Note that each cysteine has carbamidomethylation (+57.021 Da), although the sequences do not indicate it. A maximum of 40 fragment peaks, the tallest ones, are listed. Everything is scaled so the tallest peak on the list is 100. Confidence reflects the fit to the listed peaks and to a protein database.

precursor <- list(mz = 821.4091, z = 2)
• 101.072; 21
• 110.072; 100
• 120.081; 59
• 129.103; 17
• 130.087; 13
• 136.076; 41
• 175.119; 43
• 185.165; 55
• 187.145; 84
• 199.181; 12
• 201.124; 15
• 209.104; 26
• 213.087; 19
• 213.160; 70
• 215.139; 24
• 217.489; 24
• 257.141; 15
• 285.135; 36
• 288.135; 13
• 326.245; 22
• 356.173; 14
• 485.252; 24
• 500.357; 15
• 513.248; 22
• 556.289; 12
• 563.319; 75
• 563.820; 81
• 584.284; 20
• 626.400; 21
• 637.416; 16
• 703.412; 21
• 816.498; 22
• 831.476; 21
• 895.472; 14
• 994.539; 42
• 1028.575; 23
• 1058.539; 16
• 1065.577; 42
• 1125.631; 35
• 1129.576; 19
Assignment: LDFHAYAIFLM(+15.99)ER (0.90)
Molecular formula: C77H112N18O20S | Explained intensity: 40% | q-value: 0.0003 | Species: Homo sapiens | Precursor neutral mass: 1640.804 Da | Order not shown by the fragments: L1-H4, A7-E12
Interpreted peaks: 110.07: imm(H) | 120.08: imm(F) | 136.08: imm(Y) | 175.12: y1 | 201.12: a2 | 356.17: internal-FHA | 485.25: a4 | 513.25: b4 | 556.29: y9-H2O++ | 584.28: b5 | 831.48: y7-CH4SO | 895.47: y7 | 994.54: y8-CH4SO | 1058.54: y8 | 1065.58: y9-CH4SO | 1129.58: y9

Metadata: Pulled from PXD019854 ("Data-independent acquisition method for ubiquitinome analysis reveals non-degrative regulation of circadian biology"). In terms of species, the sample is from Homo sapiens. The study develops a data-independent acquisition workflow for antibody-enriched diGly (ubiquitin remnant) peptides and applies it to TNF signaling and the circadian ubiquitinome in human cell lines. Recorded for this sample: strain: U2OS; material: cells; treatment: MG132 (proteasome inhibitor); dose: 10 µM; time: 4 h; medium: DMEM with 10% fetal bovine serum; extract: diGly (K-ε-GG) antibody enrichment; fraction: pool P2. Proteolysis: trypsin. Instrument used: Q Exactive. Fragmentation used: HCD.